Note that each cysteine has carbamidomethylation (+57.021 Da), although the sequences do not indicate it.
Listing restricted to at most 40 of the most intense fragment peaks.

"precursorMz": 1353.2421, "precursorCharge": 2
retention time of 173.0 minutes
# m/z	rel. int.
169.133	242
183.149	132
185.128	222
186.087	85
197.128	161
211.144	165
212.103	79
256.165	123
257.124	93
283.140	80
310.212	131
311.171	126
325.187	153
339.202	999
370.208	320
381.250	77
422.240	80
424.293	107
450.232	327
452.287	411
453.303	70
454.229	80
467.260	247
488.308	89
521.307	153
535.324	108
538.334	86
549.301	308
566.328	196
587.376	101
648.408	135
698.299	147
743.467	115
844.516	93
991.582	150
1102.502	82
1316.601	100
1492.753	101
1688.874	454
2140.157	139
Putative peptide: LAANPVPLQIPVGAEEDFTGVVDLIK
Posterior probability: 90%
Runners-up: n/a
Modifications: none | Monoisotopic mass: 2704.4687 Da | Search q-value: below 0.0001 | Species: Proteus mirabilis | Precursor neutral mass: 2704.470 Da | Residues the ladder does not order: L1-A2, P7-I10, P11-V12, G13-D17, G20-V21, D23-K26
Identified fragments: {"169.133": "int(PV-CO)", "183.149": "int(PL-CO)", "185.128": "b2", "186.087": "int(AN)", "197.128": "int(PV)", "211.144": "int(PL)", "212.103": "int(NP)", "256.165": "b3", "257.124": "int(AAN)", "283.140": "int(ANP)", "310.212": "int(VPL)", "311.171": "int(NPV)", "325.187": "int(PVGA)", "339.202": "int(PLQ)", "370.208": "b4", "450.232": "b5-NH3", "452.287": "int(PLQI)", "454.229": "int(PVGAE)", "467.260": "b5", "488.308": "y4", "535.324": "int(PVPLQ)", "538.334": "a6", "549.301": "b6-NH3", "566.328": "b6", "587.376": "y5", "648.408": "int(PVPLQI)", "743.467": "y7", "844.516": "y8", "991.582": "y9", "1492.753": "y14", "1688.874": "y16", "2140.157": "y20"}

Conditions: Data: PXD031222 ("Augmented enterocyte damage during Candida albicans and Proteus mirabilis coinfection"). Species in the dataset: Candida albicans and Proteus mirabilis HI4320. The sample: strain: HI4320; medium: KBM cell culture medium; treatment: none (unconditioned medium); time: 5 h. Digestion was done with trypsin. The data come from Q Exactive HF.